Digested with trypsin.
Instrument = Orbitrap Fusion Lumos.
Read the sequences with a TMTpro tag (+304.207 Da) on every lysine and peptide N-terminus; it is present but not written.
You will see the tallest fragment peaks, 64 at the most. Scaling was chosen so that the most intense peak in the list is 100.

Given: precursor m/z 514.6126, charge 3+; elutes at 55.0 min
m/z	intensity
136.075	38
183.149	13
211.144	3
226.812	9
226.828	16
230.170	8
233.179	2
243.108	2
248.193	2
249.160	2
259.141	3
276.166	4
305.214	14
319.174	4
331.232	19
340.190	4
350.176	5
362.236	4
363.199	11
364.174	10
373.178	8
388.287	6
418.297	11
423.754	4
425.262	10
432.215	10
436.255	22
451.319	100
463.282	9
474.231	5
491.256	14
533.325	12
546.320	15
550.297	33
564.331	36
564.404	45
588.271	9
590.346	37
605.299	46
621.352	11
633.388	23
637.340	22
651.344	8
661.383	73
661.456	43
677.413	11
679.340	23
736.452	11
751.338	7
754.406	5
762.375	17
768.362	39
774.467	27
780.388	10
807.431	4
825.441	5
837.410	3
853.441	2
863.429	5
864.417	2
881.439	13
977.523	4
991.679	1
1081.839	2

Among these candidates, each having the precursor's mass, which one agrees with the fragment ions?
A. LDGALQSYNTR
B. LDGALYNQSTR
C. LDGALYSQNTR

Answer B: LDGALYNQSTR. Matched b and y ions stand at 8 for A, 11 for B and 9 for C.

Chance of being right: 0.99
What each peak is: 276.166: y(2) | 363.199: y(3) | 491.256: y(4) | 605.299: y(5) | 768.362: y(6) | 881.439: y(7) | 418.297: b(1) | 533.325: b(2) | 590.346: b(3) | 661.383: b(4) | 774.467: b(5) | 259.141: y(2)-NH3 | 474.231: y(4)-NH3 | 588.271: y(5)-NH3 | 751.338: y(6)-NH3 | 863.429: y(7)-H2O | 864.417: y(7)-NH3 | 633.388: a(4) | 136.075: imm Y | 305.214: whole tag
Probable second peptide in the scan: GTTLQGDLK/3 at m/z 514.31, with 451.319: y(1) | 463.282: b(2) | 564.331: b(3) | 564.404: y(2) | 677.413: b(4) | 736.452: y(4) | 977.523: b(7)